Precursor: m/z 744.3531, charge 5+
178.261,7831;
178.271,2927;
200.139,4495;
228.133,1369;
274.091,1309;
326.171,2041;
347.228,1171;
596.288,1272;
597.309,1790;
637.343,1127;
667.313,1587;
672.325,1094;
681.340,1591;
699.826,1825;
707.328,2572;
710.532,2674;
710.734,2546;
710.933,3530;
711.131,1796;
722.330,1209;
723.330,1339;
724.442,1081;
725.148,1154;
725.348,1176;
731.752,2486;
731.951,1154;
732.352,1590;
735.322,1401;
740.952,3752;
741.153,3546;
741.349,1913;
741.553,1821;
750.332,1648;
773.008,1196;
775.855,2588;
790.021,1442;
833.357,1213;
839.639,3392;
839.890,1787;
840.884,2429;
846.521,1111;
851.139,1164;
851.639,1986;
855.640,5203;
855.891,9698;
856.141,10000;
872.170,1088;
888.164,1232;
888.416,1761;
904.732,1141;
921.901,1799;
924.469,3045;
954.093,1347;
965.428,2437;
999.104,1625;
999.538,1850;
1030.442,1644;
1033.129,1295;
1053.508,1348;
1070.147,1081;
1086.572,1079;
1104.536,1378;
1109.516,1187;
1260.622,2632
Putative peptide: VAKPDLVHQEAVDKEESYESSGEHESLTM(ox)ESLK, probability 0.90
Modifications: oxidation on M29; Error: -1.9 ppm; Share of listed intensity explained: 20%; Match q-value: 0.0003; Protein match: Microtubule-associated protein (MAP2, A0A8I5R684); Position in protein: 1196-1228; Measured neutral mass: 3716.729 Da; Residues the ladder does not order: V1-V7, H8-E16, Y18-E19, S20-H24, S26-E30, S31-K33
Annotation:
178.261,7831 [?];
178.271,2927 [?];
200.139,4495 [?];
228.133,1369 [?];
274.091,1309 [?];
326.171,2041 [?];
347.228,1171 [y3];
596.288,1272 [?];
597.309,1790 [?];
637.343,1127 [?];
667.313,1587 [?];
672.325,1094 [?];
681.340,1591 [?];
699.826,1825 [?];
707.328,2572 [y6-17];
710.532,2674 [?];
710.734,2546 [?];
710.933,3530 [?];
711.131,1796 [?];
722.330,1209 [?];
723.330,1339 [y13-18^2+];
724.442,1081 [?];
725.148,1154 [?];
725.348,1176 [?];
731.752,2486 [?];
731.951,1154 [?];
732.352,1590 [?];
735.322,1401 [?];
740.952,3752 [p-17^5+];
741.153,3546 [p-17^5+ isotope];
741.349,1913 [p-17^5+ 2nd isotope];
741.553,1821 [p-17^5+ 3rd isotope];
750.332,1648 [?];
773.008,1196 [?];
775.855,2588 [y14^2+];
790.021,1442 [?];
833.357,1213 [?];
839.639,3392 [?];
839.890,1787 [?];
840.884,2429 [?];
846.521,1111 [?];
851.139,1164 [?];
851.639,1986 [?];
855.640,5203 [?];
855.891,9698 [?];
856.141,10000 [?];
872.170,1088 [?];
888.164,1232 [?];
888.416,1761 [?];
904.732,1141 [?];
921.901,1799 [y16^2+];
924.469,3045 [y8];
954.093,1347 [?];
965.428,2437 [y17^2+];
999.104,1625 [y26^3+];
999.538,1850 [?];
1030.442,1644 [?];
1033.129,1295 [?];
1053.508,1348 [y9];
1070.147,1081 [?];
1086.572,1079 [?];
1104.536,1378 [?];
1109.516,1187 [?];
1260.622,2632 [?]

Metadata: Baboons were injected in the striatum with small or large alpha-synuclein proteopathic seeds purified from Parkinson's disease brains to study prion-like spreading in primates. Proteomics of the putamen (local) and entorhinal cortex (distant) was performed to assess temporal and spatial responses to seed injection. The sample: organism: Papio (baboon). Digested with trypsin. The measurements used Orbitrap Fusion Lumos as the mass spectrometer and HCD for fragmentation.